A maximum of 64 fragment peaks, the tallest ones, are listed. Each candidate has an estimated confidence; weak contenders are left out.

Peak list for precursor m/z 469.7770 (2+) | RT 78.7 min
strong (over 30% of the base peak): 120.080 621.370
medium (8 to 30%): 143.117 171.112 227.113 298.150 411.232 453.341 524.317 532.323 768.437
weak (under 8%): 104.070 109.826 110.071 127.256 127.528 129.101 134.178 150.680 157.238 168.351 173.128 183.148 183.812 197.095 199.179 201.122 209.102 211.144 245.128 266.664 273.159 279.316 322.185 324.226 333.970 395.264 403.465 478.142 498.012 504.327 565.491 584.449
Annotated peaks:
227.113 y2
298.150 y3
411.232 y4
524.317 y5
621.370 y6
768.437 y7
171.112 b2
209.102 y2-H2O
143.117 a2
183.148 int PL-CO
211.144 int PL
245.128 int FP
322.185 int LAH
324.226 int PLL
395.264 int PLLA
532.323 int PLLAH
110.071 Imm-H
120.080 Imm-F
Top candidate: GLFPLLAHA (0.99)
Modified residues: none
Chemical formula: C46H71N11O10
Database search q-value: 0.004
Protein match: Protein DOP1B (DOP1B, Q9Y3R5)
Protein positions: 109-117

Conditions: Recorded for this sample: organism: Homo sapiens infected with Mycobacterium bovis BCG; strain: THP-1; material: macrophage-like cells (PMA-differentiated); treatment: infection with BCG-GFP; extract: HLA class I-bound peptides (W6/32 immunoprecipitation); fraction: pooled even HPLC fractions. Digestion enzyme: none used. Instrument | Orbitrap Fusion Lumos.